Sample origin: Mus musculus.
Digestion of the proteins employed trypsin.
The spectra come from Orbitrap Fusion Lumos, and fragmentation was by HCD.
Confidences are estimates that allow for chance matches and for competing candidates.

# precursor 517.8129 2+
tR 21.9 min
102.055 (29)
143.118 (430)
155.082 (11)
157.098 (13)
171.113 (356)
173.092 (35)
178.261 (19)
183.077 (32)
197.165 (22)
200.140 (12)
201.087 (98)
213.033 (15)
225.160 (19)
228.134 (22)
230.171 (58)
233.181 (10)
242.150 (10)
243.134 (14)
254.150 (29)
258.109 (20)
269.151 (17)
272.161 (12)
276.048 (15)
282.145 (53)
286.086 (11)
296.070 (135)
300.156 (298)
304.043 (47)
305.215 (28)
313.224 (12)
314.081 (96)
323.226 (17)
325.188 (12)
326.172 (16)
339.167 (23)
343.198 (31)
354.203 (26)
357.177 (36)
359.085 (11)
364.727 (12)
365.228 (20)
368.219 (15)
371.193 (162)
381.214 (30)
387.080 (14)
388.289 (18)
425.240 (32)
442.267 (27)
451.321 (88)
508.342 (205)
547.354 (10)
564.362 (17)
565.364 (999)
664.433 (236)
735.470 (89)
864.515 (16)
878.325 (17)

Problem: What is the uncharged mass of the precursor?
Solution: First m/z − 1.00728, then × 2: 1033.611 Da.

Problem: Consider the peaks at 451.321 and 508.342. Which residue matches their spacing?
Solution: With a residue mass of 57.021, glycine (G) matches the gap of 57.021.

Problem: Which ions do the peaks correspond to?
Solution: y1 +K(+304.21) = 451.321; y2 +G = 508.342; y3 +G = 565.364; y4 +V = 664.433; y5 +A = 735.470; y6 +E = 864.515; b2 +GI = 171.113; b3 +E = 300.156; b4 +A = 371.193; y3-H2O = 547.354; b3-H2O = 282.145; a2 = 143.118; a3 = 272.161; a4 = 343.198; int VG = 157.098; int EA-CO = 173.092; int EA-H2O = 183.077; int EA = 201.087; int AVG = 228.134; int IE = 243.134; int EAVG = 357.177; Imm-E = 102.055; cleaved tag = 305.215

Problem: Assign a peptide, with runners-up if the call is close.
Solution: GIEAVGGK(+304.21)
Confidence: high, 99%
Other candidates: nothing close

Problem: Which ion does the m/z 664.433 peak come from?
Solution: The peak at m/z 664.433 belongs to y4, i.e. the last 4 residues (VGGK), charge 1+.

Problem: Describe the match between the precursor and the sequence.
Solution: The error is +1.9 ppm, given a calculated m/z of 517.8119.